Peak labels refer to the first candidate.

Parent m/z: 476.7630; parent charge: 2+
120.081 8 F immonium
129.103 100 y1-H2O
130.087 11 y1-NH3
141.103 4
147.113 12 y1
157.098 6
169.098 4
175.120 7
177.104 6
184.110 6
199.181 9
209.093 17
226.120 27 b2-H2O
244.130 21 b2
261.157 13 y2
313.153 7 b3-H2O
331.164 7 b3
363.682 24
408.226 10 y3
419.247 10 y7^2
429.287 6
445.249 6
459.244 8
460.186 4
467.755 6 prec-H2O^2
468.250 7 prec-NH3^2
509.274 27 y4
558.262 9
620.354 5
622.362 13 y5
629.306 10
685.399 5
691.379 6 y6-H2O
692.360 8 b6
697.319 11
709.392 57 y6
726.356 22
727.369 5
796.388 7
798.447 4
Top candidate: DKSITFNK (confidence 99%)
PTMs: none
Elemental formula: C42H69N11O14
Mass error: +9.3 ppm
Cleavages seen: 7 of 7
From protein: Alcohol dehydrogenase GroES-like domain protein (DEACI_1496, A0A8S0VWG3)
Residues: 335-342
Neutral mass: 951.511 Da
Stretches of unproven order: none

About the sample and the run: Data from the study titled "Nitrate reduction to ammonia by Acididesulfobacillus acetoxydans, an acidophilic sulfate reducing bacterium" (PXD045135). This one is from Acididesulfobacillus acetoxydans. Experimental condition: strain: DSM 29876; material: cells; medium: anoxic basal medium with glycerol and yeast extract; time: mid-exponential phase; treatment: sulfate as electron acceptor (20 mM sulfate). Digestion protease: trypsin. Data were collected with HCD fragmentation on Orbitrap Exploris 480.